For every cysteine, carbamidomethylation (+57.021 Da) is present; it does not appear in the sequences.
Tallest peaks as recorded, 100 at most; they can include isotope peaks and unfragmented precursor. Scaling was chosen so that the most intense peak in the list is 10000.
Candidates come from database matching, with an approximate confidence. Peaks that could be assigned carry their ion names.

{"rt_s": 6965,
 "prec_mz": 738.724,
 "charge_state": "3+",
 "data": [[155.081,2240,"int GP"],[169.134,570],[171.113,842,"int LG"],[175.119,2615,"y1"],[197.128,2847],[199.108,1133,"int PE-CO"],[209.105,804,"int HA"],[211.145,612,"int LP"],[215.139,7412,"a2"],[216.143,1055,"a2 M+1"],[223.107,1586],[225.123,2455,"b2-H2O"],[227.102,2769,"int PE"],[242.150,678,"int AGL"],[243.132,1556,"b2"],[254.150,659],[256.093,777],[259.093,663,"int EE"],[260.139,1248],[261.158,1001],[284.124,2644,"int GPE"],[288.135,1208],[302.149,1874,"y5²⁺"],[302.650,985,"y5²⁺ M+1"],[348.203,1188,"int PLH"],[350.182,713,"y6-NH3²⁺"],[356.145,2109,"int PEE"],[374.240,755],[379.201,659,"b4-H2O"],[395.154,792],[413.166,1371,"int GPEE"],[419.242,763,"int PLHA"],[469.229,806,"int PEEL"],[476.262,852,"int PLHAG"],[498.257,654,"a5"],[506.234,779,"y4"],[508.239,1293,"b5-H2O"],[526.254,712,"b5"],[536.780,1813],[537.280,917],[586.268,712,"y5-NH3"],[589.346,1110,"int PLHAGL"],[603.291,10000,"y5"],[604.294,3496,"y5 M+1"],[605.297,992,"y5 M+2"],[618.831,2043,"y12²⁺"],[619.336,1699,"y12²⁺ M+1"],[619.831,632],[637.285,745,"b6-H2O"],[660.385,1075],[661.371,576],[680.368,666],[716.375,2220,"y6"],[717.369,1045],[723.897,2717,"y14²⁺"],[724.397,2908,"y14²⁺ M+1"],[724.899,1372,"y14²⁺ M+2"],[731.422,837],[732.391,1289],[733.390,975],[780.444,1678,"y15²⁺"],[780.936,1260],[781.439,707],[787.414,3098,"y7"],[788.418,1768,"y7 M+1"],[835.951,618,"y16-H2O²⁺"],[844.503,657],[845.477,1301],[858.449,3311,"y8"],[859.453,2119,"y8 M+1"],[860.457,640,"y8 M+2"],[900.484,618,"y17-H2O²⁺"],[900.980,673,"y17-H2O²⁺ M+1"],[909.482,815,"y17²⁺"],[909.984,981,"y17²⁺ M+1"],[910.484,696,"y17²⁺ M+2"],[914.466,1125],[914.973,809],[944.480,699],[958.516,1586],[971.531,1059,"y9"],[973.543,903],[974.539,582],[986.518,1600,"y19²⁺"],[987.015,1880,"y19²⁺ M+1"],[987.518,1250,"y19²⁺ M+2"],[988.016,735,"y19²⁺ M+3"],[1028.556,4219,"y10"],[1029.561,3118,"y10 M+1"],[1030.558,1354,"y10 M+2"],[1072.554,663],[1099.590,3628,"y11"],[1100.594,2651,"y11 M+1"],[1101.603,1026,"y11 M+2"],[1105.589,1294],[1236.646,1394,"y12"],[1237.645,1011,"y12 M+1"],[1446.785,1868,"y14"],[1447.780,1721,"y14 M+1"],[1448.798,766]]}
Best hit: ELGPEELPLHAGLAALPAMER (99%)
Chemical formula: C98H160N26O30S
Taxon: Ruegeria pomeroyi
Precursor neutral mass: 2213.150 Da
Residues whose order the peaks leave open: E1-L2, G3-P4, P8-L9, A18-E20

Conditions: Organisms in this study: Alteromonas macleodii and Ruegeria pomeroyi DSS-3. Sample details: strain: DSS-3; material: cells; medium: acetate. Digestion enzyme: trypsin. What were the spectra measured on? Orbitrap Fusion.